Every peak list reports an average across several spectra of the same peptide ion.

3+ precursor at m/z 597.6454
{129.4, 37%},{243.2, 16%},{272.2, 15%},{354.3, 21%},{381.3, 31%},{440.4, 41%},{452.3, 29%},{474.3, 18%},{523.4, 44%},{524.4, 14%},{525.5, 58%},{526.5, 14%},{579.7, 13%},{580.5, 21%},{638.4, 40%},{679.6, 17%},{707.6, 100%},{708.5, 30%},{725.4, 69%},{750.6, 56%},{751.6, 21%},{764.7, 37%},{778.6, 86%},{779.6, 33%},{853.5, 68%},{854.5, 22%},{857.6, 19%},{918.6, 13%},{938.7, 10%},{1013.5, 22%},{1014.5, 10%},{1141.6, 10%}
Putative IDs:
* RVLALPGAC(+57.02)GASN(+0.98)AAFSK: secure
PTMs: carbamidomethylation on C9 and deamidation on N13; Chemical formula: C77H127N23O24S; Calculated mass: 1789.9145 Da; Stretches of unproven order: R1-A4, L5-P6, G10-A11, F16-K18
What each peak is:
m/z 354.3: b7^2
m/z 381.3: y3
m/z 440.4: b4
m/z 452.3: y4
m/z 523.4: y5
m/z 524.4: y5 M+1
m/z 638.4: y6
m/z 679.6: a7
m/z 707.6: b7
m/z 708.5: b7 M+1
m/z 725.4: y7
m/z 750.6: a8
m/z 778.6: b8
m/z 853.5: y9
m/z 854.5: y9 M+1
m/z 938.7: b9
m/z 1013.5: y10
m/z 1014.5: y10 M+1
m/z 1141.6: y12

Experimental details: organism=Zea mays. These are HCD spectra. Fragments were measured at unit resolution, so match them within 0.5 m/z.